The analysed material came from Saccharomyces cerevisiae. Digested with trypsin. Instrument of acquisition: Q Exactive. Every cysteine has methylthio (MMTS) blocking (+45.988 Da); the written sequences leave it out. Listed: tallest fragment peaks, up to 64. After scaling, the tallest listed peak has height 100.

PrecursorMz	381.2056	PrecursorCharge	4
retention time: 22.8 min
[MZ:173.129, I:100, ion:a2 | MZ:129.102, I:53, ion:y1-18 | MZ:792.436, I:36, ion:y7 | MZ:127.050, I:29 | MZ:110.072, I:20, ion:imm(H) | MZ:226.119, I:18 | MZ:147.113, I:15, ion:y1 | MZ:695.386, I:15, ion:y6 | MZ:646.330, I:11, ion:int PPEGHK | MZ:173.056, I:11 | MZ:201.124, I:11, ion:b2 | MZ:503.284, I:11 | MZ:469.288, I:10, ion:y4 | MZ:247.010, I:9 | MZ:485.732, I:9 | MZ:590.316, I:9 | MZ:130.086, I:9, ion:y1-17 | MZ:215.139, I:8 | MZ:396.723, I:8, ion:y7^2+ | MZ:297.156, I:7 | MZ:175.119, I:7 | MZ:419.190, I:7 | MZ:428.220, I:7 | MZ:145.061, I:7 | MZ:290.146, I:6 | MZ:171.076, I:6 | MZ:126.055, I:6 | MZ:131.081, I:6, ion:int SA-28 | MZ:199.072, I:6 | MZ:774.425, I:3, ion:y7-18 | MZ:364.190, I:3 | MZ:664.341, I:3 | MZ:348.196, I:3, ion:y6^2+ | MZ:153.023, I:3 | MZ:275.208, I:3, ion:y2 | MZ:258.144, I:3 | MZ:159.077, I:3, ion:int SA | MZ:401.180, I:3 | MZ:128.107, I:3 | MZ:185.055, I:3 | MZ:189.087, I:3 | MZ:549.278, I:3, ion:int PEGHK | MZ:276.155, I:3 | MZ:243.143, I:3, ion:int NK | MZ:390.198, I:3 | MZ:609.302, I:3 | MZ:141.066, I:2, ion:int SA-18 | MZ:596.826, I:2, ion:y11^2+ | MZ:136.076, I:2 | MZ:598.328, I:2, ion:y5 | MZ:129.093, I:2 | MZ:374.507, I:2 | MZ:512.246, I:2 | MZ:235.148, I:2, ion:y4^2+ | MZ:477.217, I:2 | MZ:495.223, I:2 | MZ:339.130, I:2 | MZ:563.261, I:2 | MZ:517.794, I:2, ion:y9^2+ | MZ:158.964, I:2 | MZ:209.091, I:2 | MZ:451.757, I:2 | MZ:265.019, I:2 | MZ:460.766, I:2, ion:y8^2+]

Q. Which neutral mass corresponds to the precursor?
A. Evaluating 4 × (m/z − 1.00728) gives 1520.793 Da.

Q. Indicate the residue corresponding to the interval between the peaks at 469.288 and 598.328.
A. The distance between the peaks is 129.040, which fits the residue mass of glutamate (E), 129.043.

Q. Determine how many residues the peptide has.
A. Residues: 14.

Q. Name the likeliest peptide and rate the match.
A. {"SLESANKPPEGHKK": "very strong, 99%"}

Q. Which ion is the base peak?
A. The signal at m/z 173.129 is annotated a2: the first 2 residues (SL), charge 1+, minus CO.

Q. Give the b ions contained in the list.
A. b2.